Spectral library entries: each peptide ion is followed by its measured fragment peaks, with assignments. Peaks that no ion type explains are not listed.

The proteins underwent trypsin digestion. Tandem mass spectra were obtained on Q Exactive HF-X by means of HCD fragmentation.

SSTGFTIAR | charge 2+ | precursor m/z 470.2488
mz: 460.286, rel: 1.000, assignment: y4
mz: 664.376, rel: 0.957, assignment: y6
mz: 74.061, rel: 0.799, assignment: immonium T
mz: 147.076, rel: 0.572, assignment: a2
mz: 120.081, rel: 0.542, assignment: immonium F
mz: 765.420, rel: 0.502, assignment: y7
mz: 607.356, rel: 0.486, assignment: y5
mz: 86.097, rel: 0.466, assignment: immonium L/I
mz: 374.210, rel: 0.438, assignment: y7-H2O(2+)
mz: 175.071, rel: 0.404, assignment: b2
mz: 175.119, rel: 0.348, assignment: y1
mz: 359.239, rel: 0.297, assignment: y3
mz: 258.108, rel: 0.201, assignment: b3-H2O
mz: 246.156, rel: 0.195, assignment: y2
mz: 159.076, rel: 0.191, assignment: internal TG
mz: 288.133, rel: 0.161, assignment: internal TGF-H2O
mz: 157.060, rel: 0.112, assignment: b2-H2O
mz: 141.066, rel: 0.096, assignment: internal TG-H2O
mz: 306.145, rel: 0.095, assignment: internal TGF
Estimated confidence: very strong, 99%

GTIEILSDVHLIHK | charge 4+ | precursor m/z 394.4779
mz: 254.149, rel: 1.000, assignment: b3-H2O
mz: 474.766, rel: 0.937, assignment: y8(2+)
mz: 110.071, rel: 0.918, assignment: immonium H
mz: 129.102, rel: 0.835, assignment: y1-H2O
mz: 401.200, rel: 0.732, assignment: b4
mz: 147.112, rel: 0.567, assignment: y1
mz: 373.736, rel: 0.537, assignment: y6(2+)
mz: 284.175, rel: 0.520, assignment: y2
mz: 130.086, rel: 0.440, assignment: y1-NH3
mz: 383.192, rel: 0.417, assignment: b4-H2O
mz: 324.205, rel: 0.407, assignment: y5(2+)
mz: 465.760, rel: 0.398, assignment: y8-H2O(2+)
mz: 647.393, rel: 0.377, assignment: y5
mz: 266.161, rel: 0.343, assignment: y2-H2O
mz: 510.340, rel: 0.338, assignment: y4
mz: 439.193, rel: 0.327, assignment: internal SDVH
mz: 397.255, rel: 0.320, assignment: y3
mz: 431.249, rel: 0.279, assignment: y7(2+)
mz: 364.234, rel: 0.264, assignment: internal HLI
Estimated confidence: very strong, 99%

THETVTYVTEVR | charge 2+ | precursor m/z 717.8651
mz: 239.113, rel: 1.000, assignment: b2
mz: 1196.623, rel: 0.738, assignment: y10
mz: 1067.569, rel: 0.536, assignment: y9
mz: 867.457, rel: 0.319, assignment: y7
mz: 368.157, rel: 0.285, assignment: b3
mz: 274.186, rel: 0.190, assignment: y2
mz: 766.410, rel: 0.188, assignment: y6
mz: 175.119, rel: 0.144, assignment: y1
mz: 966.525, rel: 0.136, assignment: y8
mz: 667.339, rel: 0.133, assignment: y11(2+)
mz: 1178.596, rel: 0.131, assignment: y10-H2O
Estimated confidence: very strong, 99%

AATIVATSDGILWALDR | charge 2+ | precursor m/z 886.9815
mz: 226.119, rel: 1.000, assignment: b3-H2O
mz: 1317.680, rel: 0.810, assignment: y12
mz: 1246.645, rel: 0.507, assignment: y11
mz: 339.203, rel: 0.453, assignment: b4-H2O
mz: 1145.591, rel: 0.435, assignment: y10
mz: 1416.750, rel: 0.380, assignment: y13
mz: 227.175, rel: 0.378, assignment: internal IL
mz: 1058.566, rel: 0.330, assignment: y9
mz: 175.119, rel: 0.321, assignment: y1
mz: 244.129, rel: 0.266, assignment: b3
mz: 199.180, rel: 0.230, assignment: internal IL-CO
mz: 357.214, rel: 0.217, assignment: b4
mz: 660.345, rel: 0.205, assignment: y5
mz: 773.428, rel: 0.190, assignment: y6
mz: 438.271, rel: 0.162, assignment: b5-H2O
mz: 474.269, rel: 0.139, assignment: y4
mz: 171.113, rel: 0.121, assignment: internal VA
mz: 329.218, rel: 0.108, assignment: a4
mz: 159.091, rel: 0.101, assignment: immonium W
Estimated confidence: very strong, 99%